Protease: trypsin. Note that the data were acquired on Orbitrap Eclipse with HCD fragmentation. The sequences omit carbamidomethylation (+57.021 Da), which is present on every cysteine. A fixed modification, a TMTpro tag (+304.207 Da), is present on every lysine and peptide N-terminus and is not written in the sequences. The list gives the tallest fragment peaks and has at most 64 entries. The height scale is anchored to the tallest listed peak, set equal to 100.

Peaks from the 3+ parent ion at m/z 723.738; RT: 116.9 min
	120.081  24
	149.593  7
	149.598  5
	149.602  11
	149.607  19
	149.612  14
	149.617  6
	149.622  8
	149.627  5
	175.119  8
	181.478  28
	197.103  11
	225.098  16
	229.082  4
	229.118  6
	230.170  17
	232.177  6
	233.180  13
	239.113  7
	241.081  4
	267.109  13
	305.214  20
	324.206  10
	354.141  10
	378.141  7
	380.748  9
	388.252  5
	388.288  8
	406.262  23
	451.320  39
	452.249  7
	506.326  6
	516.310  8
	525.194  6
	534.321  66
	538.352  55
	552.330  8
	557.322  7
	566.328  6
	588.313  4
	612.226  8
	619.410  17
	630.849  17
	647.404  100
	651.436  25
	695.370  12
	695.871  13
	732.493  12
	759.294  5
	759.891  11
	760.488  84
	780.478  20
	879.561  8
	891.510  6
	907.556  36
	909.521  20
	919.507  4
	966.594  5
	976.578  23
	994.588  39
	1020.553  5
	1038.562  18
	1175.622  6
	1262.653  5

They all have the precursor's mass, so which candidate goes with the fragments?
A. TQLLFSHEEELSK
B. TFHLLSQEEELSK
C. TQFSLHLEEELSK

Pick A, TQLLFSHEEELSK.

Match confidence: 0.99
Peak labels:
647.404  b3
760.488  b4
534.321  b2
538.352  y2
994.588  b6
451.320  y1
907.556  b5
651.436  y3
120.081  imm(F)
976.578  b6-H2O
406.262  b1
909.521  y5
305.214  intact tag
780.478  y4
1038.562  y6
630.849  b8 2+
619.410  a3
225.098  SH internal
267.109  HE internal
695.871  b9 2+ 13C
732.493  a4
695.370  b9 2+
197.103  SH-CO internal
759.891  b10 2+
354.141  SHE internal
879.561  a5
516.310  b2-H2O
239.113  HE-CO internal
557.322  b7-H2O 2+
506.326  a2
566.328  b7 2+
891.510  y5-H2O
1175.622  y7
525.194  HEEE internal
966.594  a6
1262.653  y8
1020.553  y6-H2O
588.313  y7 2+